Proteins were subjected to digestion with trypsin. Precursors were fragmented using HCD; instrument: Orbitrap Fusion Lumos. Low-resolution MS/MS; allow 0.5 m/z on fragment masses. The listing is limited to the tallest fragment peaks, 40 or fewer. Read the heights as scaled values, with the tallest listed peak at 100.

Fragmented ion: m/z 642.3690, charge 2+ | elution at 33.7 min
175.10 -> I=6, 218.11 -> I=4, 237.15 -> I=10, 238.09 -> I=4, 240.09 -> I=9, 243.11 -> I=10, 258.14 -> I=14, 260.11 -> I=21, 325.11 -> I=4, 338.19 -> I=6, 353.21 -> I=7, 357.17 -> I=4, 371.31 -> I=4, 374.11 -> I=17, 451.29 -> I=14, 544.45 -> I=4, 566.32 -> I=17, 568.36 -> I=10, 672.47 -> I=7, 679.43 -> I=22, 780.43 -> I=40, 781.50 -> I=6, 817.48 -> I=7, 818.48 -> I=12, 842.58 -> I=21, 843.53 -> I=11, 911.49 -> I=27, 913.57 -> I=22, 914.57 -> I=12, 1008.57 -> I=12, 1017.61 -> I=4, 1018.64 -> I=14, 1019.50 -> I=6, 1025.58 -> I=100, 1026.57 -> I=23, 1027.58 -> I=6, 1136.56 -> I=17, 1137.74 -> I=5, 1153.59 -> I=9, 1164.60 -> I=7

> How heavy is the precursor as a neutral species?
In daltons, 1282.723, from (m/z − 1.00728) × 2.

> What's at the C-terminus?
Residue: lysine (K).

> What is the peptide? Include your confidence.
EQIAGIQNLVAK - very strong

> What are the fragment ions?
{"218.11": "y2", "240.09": "b2-H2O", "258.14": "b2", "353.21": "b3-H2O", "371.31": "b3", "544.45": "y5", "672.47": "y6", "842.58": "y8", "843.53": "y8 isotope", "913.57": "y9", "914.57": "y9 isotope"}